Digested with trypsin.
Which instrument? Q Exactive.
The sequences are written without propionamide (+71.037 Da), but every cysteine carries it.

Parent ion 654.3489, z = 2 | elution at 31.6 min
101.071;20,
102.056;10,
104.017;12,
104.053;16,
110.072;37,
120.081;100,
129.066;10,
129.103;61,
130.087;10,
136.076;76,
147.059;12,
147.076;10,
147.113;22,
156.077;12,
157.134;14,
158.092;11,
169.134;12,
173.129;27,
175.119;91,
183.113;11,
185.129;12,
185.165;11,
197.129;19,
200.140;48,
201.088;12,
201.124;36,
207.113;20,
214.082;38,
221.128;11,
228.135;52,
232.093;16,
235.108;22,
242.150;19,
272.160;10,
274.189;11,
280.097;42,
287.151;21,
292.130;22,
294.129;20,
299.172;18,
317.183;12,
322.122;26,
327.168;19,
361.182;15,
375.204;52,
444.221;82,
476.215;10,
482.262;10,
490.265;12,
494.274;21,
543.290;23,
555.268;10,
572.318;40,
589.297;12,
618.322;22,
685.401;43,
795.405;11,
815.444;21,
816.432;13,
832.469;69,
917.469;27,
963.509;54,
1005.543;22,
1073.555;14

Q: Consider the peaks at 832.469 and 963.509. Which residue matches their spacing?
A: With a residue mass of 131.040, methionine (M) matches the gap of 131.040.

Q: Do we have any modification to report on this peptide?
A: The answer is no.

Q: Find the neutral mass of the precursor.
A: 1306.683 Da, where the mass equals 2 times (m/z − 1.00728).

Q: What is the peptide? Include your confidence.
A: GSSLMFLKPGDR [good, 90%]

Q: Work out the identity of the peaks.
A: 104.053 = imm. M, 120.081 = imm. F, 158.092 = y1-NH3, 175.119 = y1, 214.082 = b3-H2O, 232.093 = b3, 327.168 = b4-H2O, 444.221 = y4, 476.215 = b5, 482.262 = y8(2+), 572.318 = y5, 685.401 = y6, 815.444 = y7-NH3, 832.469 = y7, 963.509 = y8

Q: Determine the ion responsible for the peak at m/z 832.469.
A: mz=832.469; ion=y7; description=the last 7 residues (FLKPGDR), charge 1+

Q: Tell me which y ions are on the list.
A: y1, y4, y5, y6, y7 and y8.

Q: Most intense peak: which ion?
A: m/z: 120.081 | Ion: imm. F | Description: the immonium ion of phenylalanine

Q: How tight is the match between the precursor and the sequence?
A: The error is +9.8 ppm relative to the theoretical m/z of 654.3425.